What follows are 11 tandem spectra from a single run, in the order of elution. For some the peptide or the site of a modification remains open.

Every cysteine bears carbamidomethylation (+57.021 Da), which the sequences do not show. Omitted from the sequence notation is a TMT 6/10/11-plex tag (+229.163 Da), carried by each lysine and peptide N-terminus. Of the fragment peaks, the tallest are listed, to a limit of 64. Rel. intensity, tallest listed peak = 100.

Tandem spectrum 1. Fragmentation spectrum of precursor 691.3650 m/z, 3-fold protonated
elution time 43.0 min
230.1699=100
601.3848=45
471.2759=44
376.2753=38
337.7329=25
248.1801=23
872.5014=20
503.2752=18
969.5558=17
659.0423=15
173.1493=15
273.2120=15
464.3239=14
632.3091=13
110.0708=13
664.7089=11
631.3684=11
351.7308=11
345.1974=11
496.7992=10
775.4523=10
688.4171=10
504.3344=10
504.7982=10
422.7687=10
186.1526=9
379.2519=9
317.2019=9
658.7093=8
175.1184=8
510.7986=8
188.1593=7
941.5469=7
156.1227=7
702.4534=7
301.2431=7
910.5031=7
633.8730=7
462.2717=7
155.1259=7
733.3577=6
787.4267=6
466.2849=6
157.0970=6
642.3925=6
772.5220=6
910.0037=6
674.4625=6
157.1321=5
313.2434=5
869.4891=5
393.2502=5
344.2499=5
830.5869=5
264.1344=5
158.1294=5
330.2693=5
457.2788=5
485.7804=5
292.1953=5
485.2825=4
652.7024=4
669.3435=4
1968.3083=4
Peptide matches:
  DKM(ox)SS(ph)PPSSPQK [0.75]
  DKM(ox)S(ph)SPPSSPQK [0.20]
The peaks do not settle the modification site.
Measured neutral mass: 2071.073 Da
Assignments (best match): 230.1699 (tag ion), 317.2019 (a1), 345.1974 (b1), 351.7308 (b2^2), 376.2753 (y1), 485.2825 (y7^2), 485.7804 (y7^2+i), 503.2752 (b5-H3PO4^2), 504.3344 (y2), 601.3848 (y3), 658.7093 (prec-H3PO4^3), 659.0423 (prec-H3PO4^3+i), 674.4625 (a2), 688.4171 (y4), 702.4534 (b2), 775.4523 (y5), 872.5014 (y6), 969.5558 (y7)

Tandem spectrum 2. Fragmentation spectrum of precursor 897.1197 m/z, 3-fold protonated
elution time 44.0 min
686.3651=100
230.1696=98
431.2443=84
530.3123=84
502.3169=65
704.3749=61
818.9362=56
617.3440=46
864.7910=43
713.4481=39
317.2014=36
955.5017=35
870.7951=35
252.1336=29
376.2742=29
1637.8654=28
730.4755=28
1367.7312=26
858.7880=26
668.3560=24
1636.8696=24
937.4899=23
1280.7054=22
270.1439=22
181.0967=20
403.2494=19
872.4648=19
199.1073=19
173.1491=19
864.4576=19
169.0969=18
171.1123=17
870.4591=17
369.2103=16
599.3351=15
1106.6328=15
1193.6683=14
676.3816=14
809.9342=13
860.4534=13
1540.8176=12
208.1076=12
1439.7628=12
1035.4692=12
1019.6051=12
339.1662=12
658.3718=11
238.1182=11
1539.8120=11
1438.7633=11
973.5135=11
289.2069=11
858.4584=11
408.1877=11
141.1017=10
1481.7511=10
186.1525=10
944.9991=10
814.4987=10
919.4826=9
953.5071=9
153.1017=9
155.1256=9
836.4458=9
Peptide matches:
  SNVSSPAT(ph)PTASSSSSTTPTRK [0.95]
Explained intensity: 80% | Backbone bonds with an ion: 16 of 21 | Measured neutral mass: 2688.337 Da
Assignments: 141.1017 (internal PA-CO), 169.0969 (internal PA), 171.1123 (internal PT-CO), 181.0967 (internal PT-H2O), 199.1073 (internal PT), 230.1696 (tag ion), 252.1336 (internal PTA-H2O), 270.1439 (internal PTA), 289.2069 (a1), 317.2014 (b1), 376.2742 (y1), 403.2494 (a2), 431.2443 (b2), 502.3169 (a3), 530.3123 (b3), 599.3351 (b4-H2O), 617.3440 (b4), 676.3816 (a5), 686.3651 (b5-H2O), 704.3749 (b5), 713.4481 (y4-NH3), 730.4755 (y4), 809.9342 (y14-H2O^2), 814.4987 (y5-NH3), 818.9362 (y14^2), 860.4534 (y15-H3PO4^2), 864.4576 (prec-H3PO4^3), 864.7910 (prec-H3PO4^3+i), 872.4648 (b7), 955.5017 (b8-H3PO4), 1019.6051 (y7), 1035.4692 (b8-H2O), 1106.6328 (y8), 1193.6683 (y9), 1280.7054 (y10), 1367.7312 (y11), 1438.7633 (y12), 1439.7628 (y12+i), 1539.8120 (y13), 1540.8176 (y13+i), 1636.8696 (y14), 1637.8654 (y14+i)

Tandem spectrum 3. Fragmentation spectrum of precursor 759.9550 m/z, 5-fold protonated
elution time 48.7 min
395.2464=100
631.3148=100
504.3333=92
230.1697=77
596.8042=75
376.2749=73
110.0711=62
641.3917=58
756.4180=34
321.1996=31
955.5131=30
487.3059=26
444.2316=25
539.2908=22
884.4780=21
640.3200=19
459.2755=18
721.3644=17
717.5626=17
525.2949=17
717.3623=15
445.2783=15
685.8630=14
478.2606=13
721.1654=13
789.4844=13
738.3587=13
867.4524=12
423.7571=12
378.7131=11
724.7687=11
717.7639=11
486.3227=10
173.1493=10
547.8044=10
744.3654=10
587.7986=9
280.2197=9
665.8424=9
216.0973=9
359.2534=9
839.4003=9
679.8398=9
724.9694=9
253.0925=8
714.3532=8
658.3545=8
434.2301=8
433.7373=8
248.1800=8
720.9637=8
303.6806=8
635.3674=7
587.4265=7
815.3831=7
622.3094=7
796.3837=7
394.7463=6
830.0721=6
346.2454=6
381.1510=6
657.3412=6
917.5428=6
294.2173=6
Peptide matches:
  KSDGACDS(ph)PSS(ph)DKENSSQIAQDHQK [0.40]
  KSDGACDS(ph)PS(ph)SDKENSSQIAQDHQK [0.20]
  KSDGACDS(ph)PSSDKENS(ph)SQIAQDHQK [0.10]
  KSDGACDS(ph)PSSDKENSS(ph)QIAQDHQK [0.10]
The peaks do not settle the modification site.
Measured neutral mass: 3794.739 Da
Assignments (best match): 110.0711 (immonium H), 216.0973 (internal SQ), 230.1697 (tag ion), 253.0925 (internal DH), 294.2173 (b1^2), 321.1996 (y3^2), 376.2749 (y1), 378.7131 (y4^2), 381.1510 (internal QDH), 395.2464 (b3^2), 423.7571 (b4^2), 433.7373 (y5-H2O^2), 434.2301 (y5-NH3^2), 459.2755 (b5^2), 478.2606 (y6^2), 486.3227 (y2-H2O), 487.3059 (y2-NH3), 504.3333 (y2), 539.2908 (b6^2), 587.4265 (b1), 587.7986 (b7-H2O^2), 596.8042 (b7^2), 631.3148 (b8-H3PO4^2), 641.3917 (y3), 679.8398 (b9-H3PO4^2), 685.8630 (y10^2), 756.4180 (y4), 789.4844 (b3), 867.4524 (y5-NH3), 884.4780 (y5), 917.5428 (b5), 955.5131 (y6)

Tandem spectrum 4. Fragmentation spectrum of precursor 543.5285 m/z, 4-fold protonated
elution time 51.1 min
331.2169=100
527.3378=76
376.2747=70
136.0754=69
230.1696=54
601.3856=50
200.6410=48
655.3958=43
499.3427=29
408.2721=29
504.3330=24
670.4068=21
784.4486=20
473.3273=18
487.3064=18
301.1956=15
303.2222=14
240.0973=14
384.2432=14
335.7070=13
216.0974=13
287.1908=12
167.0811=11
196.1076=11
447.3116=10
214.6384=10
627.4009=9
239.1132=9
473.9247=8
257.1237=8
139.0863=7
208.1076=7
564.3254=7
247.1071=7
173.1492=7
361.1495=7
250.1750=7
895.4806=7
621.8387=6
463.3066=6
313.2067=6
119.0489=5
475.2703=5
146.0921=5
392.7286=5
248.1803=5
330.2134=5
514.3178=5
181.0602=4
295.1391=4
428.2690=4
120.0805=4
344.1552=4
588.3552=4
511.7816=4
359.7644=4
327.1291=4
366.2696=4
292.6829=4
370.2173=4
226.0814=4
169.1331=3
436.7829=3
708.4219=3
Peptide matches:
  TPVQYSQQQNS(ph)PQK [0.99]
Explained intensity: 66% | Backbone bonds with an ion: 7 of 13 | Measured neutral mass: 2170.085 Da
Assignments: 136.0754 (immonium Y), 216.0974 (internal SQ), 230.1696 (tag ion), 257.1237 (internal QQ), 292.6829 (y3-NH3^2), 301.1956 (y3^2), 303.2222 (a1), 331.2169 (b1), 335.7070 (y4-H3PO4^2), 344.1552 (internal SQQ), 376.2747 (y1), 392.7286 (y5-H3PO4^2), 428.2690 (b2), 487.3064 (y2-NH3), 499.3427 (a3), 504.3330 (y2), 527.3378 (b3), 601.3856 (y3), 627.4009 (a4), 655.3958 (b4), 670.4068 (y4-H3PO4), 784.4486 (y5-H3PO4)

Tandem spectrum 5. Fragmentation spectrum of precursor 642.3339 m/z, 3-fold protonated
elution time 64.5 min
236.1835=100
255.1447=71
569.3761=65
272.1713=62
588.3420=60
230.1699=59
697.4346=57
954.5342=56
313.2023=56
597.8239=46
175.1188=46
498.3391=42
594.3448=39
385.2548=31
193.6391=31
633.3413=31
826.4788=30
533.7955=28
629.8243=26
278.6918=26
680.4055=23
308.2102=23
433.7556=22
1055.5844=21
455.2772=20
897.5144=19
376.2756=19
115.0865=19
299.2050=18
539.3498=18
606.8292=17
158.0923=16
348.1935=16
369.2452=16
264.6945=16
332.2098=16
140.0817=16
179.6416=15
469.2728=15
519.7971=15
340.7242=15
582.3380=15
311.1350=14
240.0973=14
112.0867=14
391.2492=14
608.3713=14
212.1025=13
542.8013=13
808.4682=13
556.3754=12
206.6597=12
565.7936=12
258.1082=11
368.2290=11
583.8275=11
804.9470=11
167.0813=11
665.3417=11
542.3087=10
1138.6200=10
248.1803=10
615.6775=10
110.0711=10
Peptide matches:
  RIGS(ph)M(ox)TGAEQALLPR [0.99]
Explained intensity: 54% | Backbone bonds with an ion: 12 of 14 | Measured neutral mass: 1923.980 Da
Assignments: 112.0867 (immonium R-NH3), 158.0923 (y1-NH3), 175.1188 (y1), 193.6391 (b1^2), 230.1699 (tag ion), 240.0973 (internal EQ-H2O), 255.1447 (y2-NH3), 258.1082 (internal EQ), 272.1713 (y2), 278.6918 (b3^2), 313.2023 (b4-H3PO4^2), 368.2290 (y3-NH3), 385.2548 (y3), 498.3391 (y4), 539.3498 (b3-NH3), 556.3754 (b3), 565.7936 (b9-H3PO4^2), 569.3761 (y5), 629.8243 (b10-H3PO4^2), 665.3417 (b11-H3PO4^2), 680.4055 (y6-NH3), 697.4346 (y6), 808.4682 (y7-H2O), 826.4788 (y7), 897.5144 (y8), 954.5342 (y9), 1055.5844 (y10), 1138.6200 (y11-CH4SO)

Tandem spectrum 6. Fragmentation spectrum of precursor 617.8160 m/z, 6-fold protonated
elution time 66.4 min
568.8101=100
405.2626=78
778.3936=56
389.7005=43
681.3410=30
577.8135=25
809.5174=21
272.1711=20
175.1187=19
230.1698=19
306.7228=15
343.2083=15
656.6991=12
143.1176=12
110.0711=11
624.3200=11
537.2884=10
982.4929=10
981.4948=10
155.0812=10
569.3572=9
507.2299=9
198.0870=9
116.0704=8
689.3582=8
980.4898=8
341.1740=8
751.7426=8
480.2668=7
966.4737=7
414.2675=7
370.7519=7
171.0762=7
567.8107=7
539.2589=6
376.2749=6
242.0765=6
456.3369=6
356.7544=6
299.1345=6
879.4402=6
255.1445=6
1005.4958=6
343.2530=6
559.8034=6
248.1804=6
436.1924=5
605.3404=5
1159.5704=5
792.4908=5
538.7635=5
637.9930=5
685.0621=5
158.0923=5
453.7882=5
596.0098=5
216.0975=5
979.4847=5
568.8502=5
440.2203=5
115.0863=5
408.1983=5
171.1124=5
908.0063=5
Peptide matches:
  LLRQS(ph)PPLPGREEEPGLGDSGIQSTPGSGHAPR [0.98]
Explained intensity: 62% | Backbone bonds with an ion: 15 of 32 | Measured neutral mass: 3700.852 Da
Assignments: 110.0711 (immonium H), 143.1176 (internal GL-CO), 155.0812 (internal PG), 158.0923 (y1-NH3), 171.1124 (internal GL), 175.1187 (y1), 198.0870 (internal QS-H2O), 216.0975 (internal QS), 230.1698 (tag ion), 255.1445 (y2-NH3), 272.1711 (y2), 299.1345 (internal PGSG), 306.7228 (b3^2), 341.1740 (y7^2), 343.2083 (y3), 343.2530 (b1), 370.7519 (b4^2), 389.7005 (y8^2), 405.2626 (b5-H3PO4^2), 436.1924 (internal PGSGH), 440.2203 (y9^2), 453.7882 (b6-H3PO4^2), 456.3369 (b2), 480.2668 (y4), 507.2299 (internal PGSGHA), 537.2884 (y5), 538.7635 (y11-H2O^2), 539.2589 (y11-NH3^2), 624.3200 (y6), 681.3410 (y7), 689.3582 (b16^3), 778.3936 (y8), 809.5174 (b5-H3PO4), 879.4402 (y9), 966.4737 (y10)

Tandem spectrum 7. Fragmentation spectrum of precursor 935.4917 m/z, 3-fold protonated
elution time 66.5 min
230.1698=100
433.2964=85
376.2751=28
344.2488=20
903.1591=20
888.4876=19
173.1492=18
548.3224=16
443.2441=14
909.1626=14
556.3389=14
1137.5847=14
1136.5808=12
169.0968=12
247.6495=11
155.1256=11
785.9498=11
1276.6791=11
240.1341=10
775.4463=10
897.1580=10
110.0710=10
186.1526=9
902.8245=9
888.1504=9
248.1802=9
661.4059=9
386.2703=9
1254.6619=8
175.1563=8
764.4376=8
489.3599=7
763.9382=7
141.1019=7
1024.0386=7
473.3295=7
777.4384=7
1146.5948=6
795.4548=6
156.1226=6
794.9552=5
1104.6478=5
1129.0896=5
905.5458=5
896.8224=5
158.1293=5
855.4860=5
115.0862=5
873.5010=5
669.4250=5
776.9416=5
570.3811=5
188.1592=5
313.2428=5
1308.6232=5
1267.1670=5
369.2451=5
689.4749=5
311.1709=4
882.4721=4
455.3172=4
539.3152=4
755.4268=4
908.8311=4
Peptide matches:
  RTSLGEVS(ph)KGDTMENLDGK [0.75]
  RTS(ph)LGEVSKGDTMENLDGK [0.15]
  RT(ph)SLGEVSKGDTMENLDGK [0.05]
The peaks do not settle the modification site.
Measured neutral mass: 2803.453 Da
Assignments (best match): 230.1698 (tag ion), 376.2751 (y1), 386.2703 (b1), 433.2964 (y2), 548.3224 (y3), 556.3389 (b3-H2O), 661.4059 (y4), 669.4250 (b4-H2O), 775.4463 (y5), 785.9498 (b11-H3PO4^2), 855.4860 (b6-H2O), 873.5010 (b6), 902.8245 (prec-H3PO4^3), 903.1591 (prec-H3PO4^3+i), 1136.5808 (y8), 1137.5847 (b17-H3PO4^2), 1308.6232 (y10)

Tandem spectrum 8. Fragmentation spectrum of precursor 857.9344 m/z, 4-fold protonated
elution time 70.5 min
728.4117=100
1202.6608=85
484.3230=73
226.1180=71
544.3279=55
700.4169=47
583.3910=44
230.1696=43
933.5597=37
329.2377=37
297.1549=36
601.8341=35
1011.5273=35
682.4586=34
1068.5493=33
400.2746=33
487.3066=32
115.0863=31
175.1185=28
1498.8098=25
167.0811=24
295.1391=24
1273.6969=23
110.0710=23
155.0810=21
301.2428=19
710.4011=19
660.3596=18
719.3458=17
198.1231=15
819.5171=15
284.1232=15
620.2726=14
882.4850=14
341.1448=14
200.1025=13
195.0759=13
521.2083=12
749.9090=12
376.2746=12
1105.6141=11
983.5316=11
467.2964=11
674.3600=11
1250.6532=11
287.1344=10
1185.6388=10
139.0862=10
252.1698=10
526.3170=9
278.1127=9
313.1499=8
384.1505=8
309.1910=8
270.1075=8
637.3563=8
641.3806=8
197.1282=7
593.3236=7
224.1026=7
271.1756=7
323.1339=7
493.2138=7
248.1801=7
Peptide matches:
  VASGPSPGEGIS(ph)PQSAQAPQAPGDNHVVPVLR [0.90]
  VASGPSPGEGISPQS(ph)AQAPQAPGDNHVVPVLR [0.10]
The peaks do not settle the modification site.
Explained intensity: 87% | Backbone bonds with an ion: 19 of 31 | Measured neutral mass: 3427.708 Da
Assignments (best match): 110.0710 (immonium H), 155.0810 (internal GP), 175.1185 (y1), 197.1282 (internal VP), 198.1231 (internal PQ-CO), 200.1025 (internal AQ), 226.1180 (internal PQ), 230.1696 (tag ion), 270.1075 (internal PGD), 271.1756 (y2-NH3), 284.1232 (internal PGE), 287.1344 (internal QSA), 295.1391 (internal PQS-H2O), 297.1549 (internal QAP), 301.2428 (a1), 313.1499 (internal PQS), 329.2377 (b1), 341.1448 (internal PGEG), 384.1505 (internal PGDN), 400.2746 (b2), 467.2964 (y4-NH3), 484.3230 (y4), 487.3066 (b3), 521.2083 (internal PGDNH), 526.3170 (b4-H2O), 544.3279 (b4), 583.3910 (y5), 593.3236 (y11-NH3^2), 601.8341 (y11^2), 620.2726 (internal PGDNHV), 637.3563 (y12^2), 641.3806 (b5), 682.4586 (y6), 700.4169 (a6), 710.4011 (b6-H2O), 728.4117 (b6), 749.9090 (y14^2), 819.5171 (y7), 882.4850 (b8), 933.5597 (y8), 983.5316 (a9), 1011.5273 (b9), 1068.5493 (b10), 1105.6141 (y10), 1185.6388 (y11-NH3), 1202.6608 (y11), 1250.6532 (b12-H3PO4), 1273.6969 (y12), 1498.8098 (y14)

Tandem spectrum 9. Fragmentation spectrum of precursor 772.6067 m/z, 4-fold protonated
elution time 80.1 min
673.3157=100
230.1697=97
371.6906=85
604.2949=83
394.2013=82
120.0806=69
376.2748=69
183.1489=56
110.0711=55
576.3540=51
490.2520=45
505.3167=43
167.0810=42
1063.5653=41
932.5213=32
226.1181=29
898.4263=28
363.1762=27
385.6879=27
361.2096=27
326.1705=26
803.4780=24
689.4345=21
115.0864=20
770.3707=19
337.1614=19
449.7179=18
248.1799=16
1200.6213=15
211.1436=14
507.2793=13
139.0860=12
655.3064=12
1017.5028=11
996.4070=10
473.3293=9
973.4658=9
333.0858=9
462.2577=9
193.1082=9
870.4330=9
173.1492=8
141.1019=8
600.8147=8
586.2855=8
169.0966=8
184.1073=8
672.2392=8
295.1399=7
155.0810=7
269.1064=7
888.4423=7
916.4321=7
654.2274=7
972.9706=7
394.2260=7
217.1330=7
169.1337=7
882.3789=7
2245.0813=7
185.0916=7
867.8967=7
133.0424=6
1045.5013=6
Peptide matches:
  MENS(ph)PQFPIDGCTTHMENLAEK [0.99]
Explained intensity: 66% | Backbone bonds with an ion: 14 of 21 | Measured neutral mass: 3086.398 Da
Assignments: 110.0711 (immonium H), 120.0806 (immonium F), 133.0424 (immonium C(cam)), 183.1489 (internal PI-CO), 211.1436 (internal PI), 226.1181 (internal PQ), 230.1697 (tag ion), 269.1064 (internal HM), 326.1705 (internal PID), 333.0858 (internal DGC), 361.2096 (b1), 376.2748 (y1), 462.2577 (a2), 490.2520 (b2), 505.3167 (y2), 576.3540 (y3), 586.2855 (b3-H2O), 600.8147 (y8^2), 604.2949 (b3), 673.3157 (b4-H3PO4), 689.4345 (y4), 770.3707 (b5-H3PO4), 803.4780 (y5), 867.8967 (y13^2), 898.4263 (b6-H3PO4), 932.5213 (y6), 972.9706 (y15^2), 973.4658 (y15^2+i), 996.4070 (b6), 1045.5013 (b7-H3PO4), 1063.5653 (y7), 1200.6213 (y8)

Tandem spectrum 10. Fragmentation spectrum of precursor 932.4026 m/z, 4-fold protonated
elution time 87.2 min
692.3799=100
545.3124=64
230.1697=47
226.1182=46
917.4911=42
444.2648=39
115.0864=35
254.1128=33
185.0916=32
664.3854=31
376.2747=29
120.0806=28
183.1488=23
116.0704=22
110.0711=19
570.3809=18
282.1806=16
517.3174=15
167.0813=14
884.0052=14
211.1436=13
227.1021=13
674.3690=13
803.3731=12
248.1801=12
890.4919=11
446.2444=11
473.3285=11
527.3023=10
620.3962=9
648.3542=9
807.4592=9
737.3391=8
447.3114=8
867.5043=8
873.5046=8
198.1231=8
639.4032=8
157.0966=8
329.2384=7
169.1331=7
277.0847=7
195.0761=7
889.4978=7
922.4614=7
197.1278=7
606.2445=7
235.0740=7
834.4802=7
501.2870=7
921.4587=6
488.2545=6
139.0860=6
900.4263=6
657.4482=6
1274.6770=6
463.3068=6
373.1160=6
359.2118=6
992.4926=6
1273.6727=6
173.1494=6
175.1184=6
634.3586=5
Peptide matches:
  VDTFPQPLAAPQCHTLLAPEM(ox)EDNEM(ox)SCS(ph)P [0.45]
  VDTFPQPLAAPQCHTLLAPEM(ox)EDNEM(ox)S(ph)CSP [0.10]
  VDTFPQPLAAPQCHT(ph)LLAPEM(ox)EDNEM(ox)SCSP [0.05]
The peaks do not settle the modification site.
Measured neutral mass: 3725.581 Da
Assignments (best match): 110.0711 (immonium H), 116.0704 (y1), 120.0806 (immonium F), 185.0916 (y2-H3PO4), 230.1697 (tag ion), 282.1806 (internal PLA), 329.2384 (b1), 444.2648 (b2), 517.3174 (a3), 527.3023 (b3-H2O), 545.3124 (b3), 664.3854 (a4), 674.3690 (b4-H2O), 692.3799 (b4), 737.3391 (internal PQCHTL), 889.4978 (a6), 917.4911 (b6)

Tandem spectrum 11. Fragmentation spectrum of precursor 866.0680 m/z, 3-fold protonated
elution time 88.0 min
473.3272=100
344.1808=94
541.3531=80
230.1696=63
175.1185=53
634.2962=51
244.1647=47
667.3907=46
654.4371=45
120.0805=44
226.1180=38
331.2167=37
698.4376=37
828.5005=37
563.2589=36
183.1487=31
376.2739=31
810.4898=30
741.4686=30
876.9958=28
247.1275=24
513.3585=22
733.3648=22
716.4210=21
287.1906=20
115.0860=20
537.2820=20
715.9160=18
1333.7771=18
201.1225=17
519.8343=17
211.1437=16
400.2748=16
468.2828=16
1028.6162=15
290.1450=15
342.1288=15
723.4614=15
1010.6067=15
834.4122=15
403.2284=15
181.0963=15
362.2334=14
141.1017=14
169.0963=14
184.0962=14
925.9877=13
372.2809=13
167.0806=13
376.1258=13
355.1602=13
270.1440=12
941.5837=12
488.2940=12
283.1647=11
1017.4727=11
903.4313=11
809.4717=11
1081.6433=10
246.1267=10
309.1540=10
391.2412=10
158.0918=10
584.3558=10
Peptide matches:
  TPLLSSLSATS(ph)NNS(ph)TVACIDR [0.50]
  TPLLSSLSAT(ph)SNNS(ph)TVACIDR [0.35]
  TPLLSSLSAT(ph)S(ph)NNSTVACIDR [0.10]
The peaks do not settle the modification site.
Measured neutral mass: 2595.182 Da
Assignments (best match): 158.0918 (y1-NH3), 175.1185 (y1), 230.1696 (tag ion), 290.1450 (y2), 331.2167 (b1), 400.2748 (a2), 403.2284 (y3), 513.3585 (a3), 541.3531 (b3), 563.2589 (y4), 634.2962 (y5), 654.4371 (b4), 723.4614 (b5-H2O), 733.3648 (y6), 741.4686 (b5), 810.4898 (b6-H2O), 828.5005 (b6), 834.4122 (y7), 903.4313 (y8-H3PO4), 941.5837 (b7), 1010.6067 (b8-H2O), 1017.4727 (y9-H3PO4), 1028.6162 (b8), 1081.6433 (b9-H2O)

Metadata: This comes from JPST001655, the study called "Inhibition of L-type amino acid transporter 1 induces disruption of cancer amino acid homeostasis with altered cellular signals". Origin (species): Homo sapiens. Sample details: material: biliary tract cancer cells; strain: KKU-100; time: 15 min; extract: Fe(III)-IMAC phosphopeptide enrichment. Digestion enzyme: trypsin. What were the spectra measured on? Q Exactive.